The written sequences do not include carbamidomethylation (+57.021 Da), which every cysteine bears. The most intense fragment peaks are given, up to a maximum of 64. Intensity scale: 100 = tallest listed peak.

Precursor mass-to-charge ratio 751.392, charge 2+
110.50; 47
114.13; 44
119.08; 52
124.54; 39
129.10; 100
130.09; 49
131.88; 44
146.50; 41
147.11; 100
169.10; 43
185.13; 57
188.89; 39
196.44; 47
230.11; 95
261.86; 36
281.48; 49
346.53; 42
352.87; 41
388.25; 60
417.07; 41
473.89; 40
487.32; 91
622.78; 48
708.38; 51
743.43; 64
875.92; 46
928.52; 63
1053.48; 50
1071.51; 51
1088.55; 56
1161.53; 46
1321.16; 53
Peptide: LAQTCNAQQVLQK - 0.99
Modifications: only the fixed ones
Calculated monoisotopic mass: 1500.7719 Da
Share of listed intensity explained: 37%
Bond coverage: 7 of 12
Protein: Eukaryotic translation initiation factor 2-alpha kinase 2 (A0A671VI25)
Order not fixed by the main ion series: L1-A2, Q3-T4, N6-A7, L11-Q12
Fragment assignments:
129.10 y1-18
130.09 y1-17
147.11 y1
185.13 b2
388.25 y3
487.32 y4
743.43 y6
928.52 y8
1088.55 y9

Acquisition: Species of origin: Sparus aurata. Experimental condition: material: skin mucus; treatment: hypoxia. Digestion protease: trypsin. Tandem mass spectra were obtained on Q Exactive.